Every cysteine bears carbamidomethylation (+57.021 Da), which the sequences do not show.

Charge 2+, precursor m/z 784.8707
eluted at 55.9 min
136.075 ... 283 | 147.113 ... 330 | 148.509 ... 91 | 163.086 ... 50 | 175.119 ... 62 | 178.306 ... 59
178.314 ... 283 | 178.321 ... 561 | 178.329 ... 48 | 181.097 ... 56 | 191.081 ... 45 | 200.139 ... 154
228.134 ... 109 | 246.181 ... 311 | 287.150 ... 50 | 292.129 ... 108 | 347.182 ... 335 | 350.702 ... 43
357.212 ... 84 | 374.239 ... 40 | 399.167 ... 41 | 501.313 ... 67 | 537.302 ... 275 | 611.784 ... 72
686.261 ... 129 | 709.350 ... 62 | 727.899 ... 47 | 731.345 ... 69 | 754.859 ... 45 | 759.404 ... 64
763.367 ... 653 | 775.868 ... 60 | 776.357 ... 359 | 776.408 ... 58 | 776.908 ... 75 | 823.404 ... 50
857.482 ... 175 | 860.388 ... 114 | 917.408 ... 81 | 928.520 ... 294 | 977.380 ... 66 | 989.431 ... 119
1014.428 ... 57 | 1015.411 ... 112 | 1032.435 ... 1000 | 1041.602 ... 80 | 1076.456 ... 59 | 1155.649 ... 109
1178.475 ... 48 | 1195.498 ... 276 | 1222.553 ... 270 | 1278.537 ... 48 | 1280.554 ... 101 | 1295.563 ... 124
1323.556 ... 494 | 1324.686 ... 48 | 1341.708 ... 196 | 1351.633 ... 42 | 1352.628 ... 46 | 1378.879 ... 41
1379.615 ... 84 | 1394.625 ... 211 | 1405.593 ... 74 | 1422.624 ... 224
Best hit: [Carbamyl]-FRPGTEEGDYQVK (likely)
Ion assignments:
147.113,y1+ +K
246.181,y2+ +V
374.239,y3+ +Q
537.302,y4+ +Y
709.350,y6+ +GD
1222.553,y11+
611.784,y11++
191.081,b1+ +[Carbamyl]-F
347.182,b2+ +R
731.345,b6+
860.388,b7+ +E
917.408,b8+ +G
1032.435,b9+ +D
1195.498,b10+ +Y
1323.556,b11+ +Q
1422.624,b12+ +V
357.212,y3-NH3+
1014.428,b9-H2O+
1015.411,b9-NH3+
1178.475,b10-NH3+
1405.593,b12-NH3+
163.086,a1+
1295.563,a11+
1394.625,a12+
775.868,prec-H2O++
776.357,prec-NH3++
200.139,internal QV-CO
228.134,internal QV
292.129,internal YQ
136.075,imm(Y)

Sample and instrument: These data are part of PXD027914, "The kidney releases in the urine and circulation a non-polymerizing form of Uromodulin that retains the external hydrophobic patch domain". The study asks whether a non-polymerizing form of uromodulin that keeps the external hydrophobic patch (THP+EHP) exists in urine and serum. Uromodulin was immunoprecipitated from human urine (after removing polymerizing THP) or from serum and digested with trypsin or chymotrypsin to map its C terminus by LC-MS/MS with different fragmentation modes. Conditions of this sample: organism: Homo sapiens; method: Orbitrap Fusion Lumos, trypsin digest, EThcD. Enzyme: trypsin. MS/MS fragmentation: HCD.